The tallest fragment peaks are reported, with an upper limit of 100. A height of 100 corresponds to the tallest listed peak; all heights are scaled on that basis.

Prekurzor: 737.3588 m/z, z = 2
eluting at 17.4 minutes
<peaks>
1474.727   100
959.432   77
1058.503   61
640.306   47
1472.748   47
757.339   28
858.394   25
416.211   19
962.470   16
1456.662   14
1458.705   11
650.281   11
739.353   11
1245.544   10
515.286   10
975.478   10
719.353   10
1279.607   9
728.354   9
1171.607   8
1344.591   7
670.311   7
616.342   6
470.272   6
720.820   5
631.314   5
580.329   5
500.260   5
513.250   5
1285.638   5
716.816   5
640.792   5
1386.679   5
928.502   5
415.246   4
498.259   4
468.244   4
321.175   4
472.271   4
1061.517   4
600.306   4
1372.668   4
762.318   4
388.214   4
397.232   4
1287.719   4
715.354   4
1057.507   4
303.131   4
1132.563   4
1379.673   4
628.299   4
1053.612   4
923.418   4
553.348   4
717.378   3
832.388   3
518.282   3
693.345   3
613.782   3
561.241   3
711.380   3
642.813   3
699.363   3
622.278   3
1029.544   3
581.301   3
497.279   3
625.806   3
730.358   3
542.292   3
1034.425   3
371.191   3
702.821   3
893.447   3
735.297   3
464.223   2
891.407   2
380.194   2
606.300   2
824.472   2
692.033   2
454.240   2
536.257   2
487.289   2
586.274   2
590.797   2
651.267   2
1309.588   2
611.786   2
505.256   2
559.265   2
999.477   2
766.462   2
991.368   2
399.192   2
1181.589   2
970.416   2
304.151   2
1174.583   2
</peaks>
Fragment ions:
303.131 → b_3
304.151 → y_3-NH3
321.175 → y_3
399.192 → b_4-NH3
416.211 → b_4
468.244 → y_4
487.289 → a_5
497.279 → b_5-H2O
498.259 → b_5-NH3
515.286 → b_5
616.342 → b_6
670.311 → y_6
699.363 → b_7-H2O
717.378 → b_7
728.354 → parent-H2O++
757.339 → y_7
858.394 → y_8
959.432 → y_9
1058.503 → y_10
1171.607 → y_11
1285.638 → y_12
1309.588 → b_13-H2O
1372.668 → y_13
First choice: TSNLVTTSSDFSSK (prob. 0.99)
Chemical formula: C61H100N16O26 | Monoisotopic mass: 1472.6995 Da | Precursor mass error: +2.4 ppm | Residues the ladder does not order: S9-D10, S12-K14

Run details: organism=Phytophthora nicotianae. Recorded for this sample: material: zoospore flagella membrane fraction; time: zoospore stage; medium: V8 liquid medium, then 2% water agar for 7 days, zoospores released in water; extract: membrane-enriched (Mem-PER), SDS-PAGE gel band in-gel tryptic digest. Proteolysis was carried out with trypsin. Instrument = timsTOF Pro.